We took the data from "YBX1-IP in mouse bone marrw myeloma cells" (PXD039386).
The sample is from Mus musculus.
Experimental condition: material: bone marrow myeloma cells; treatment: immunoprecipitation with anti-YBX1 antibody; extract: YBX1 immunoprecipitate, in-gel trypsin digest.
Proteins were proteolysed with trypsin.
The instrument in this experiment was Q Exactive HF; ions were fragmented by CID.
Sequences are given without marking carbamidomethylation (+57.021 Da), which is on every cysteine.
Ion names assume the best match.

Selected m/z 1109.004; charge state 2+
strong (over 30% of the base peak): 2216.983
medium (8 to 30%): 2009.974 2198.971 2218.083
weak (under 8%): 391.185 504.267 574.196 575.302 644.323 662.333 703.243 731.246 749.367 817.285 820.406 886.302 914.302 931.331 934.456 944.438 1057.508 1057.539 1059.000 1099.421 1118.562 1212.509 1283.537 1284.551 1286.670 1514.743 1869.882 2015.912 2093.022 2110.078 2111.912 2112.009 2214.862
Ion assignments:
y3 391.185
y4 504.267
b5 574.196
y5 575.302
y6-H2O 644.323
y6 662.333
b6 703.243
y7 749.367
b7 817.285
y8 820.406
b8-NH3 914.302
b8 931.331
y9 934.456
y18²⁺ 944.438
b10 1099.421
y11 1118.562
b11 1212.509
b12 1283.537
b12 13C 1284.551
y13 1286.670
y15 1514.743
y18-H2O 1869.882
prec 2216.983
Top candidate: AEEDEENNPALANASSALEDK
Confidence: 99%
Bonds covered: 14 of 20; Organism: Mus musculus; Neutral mass: 2215.993 Da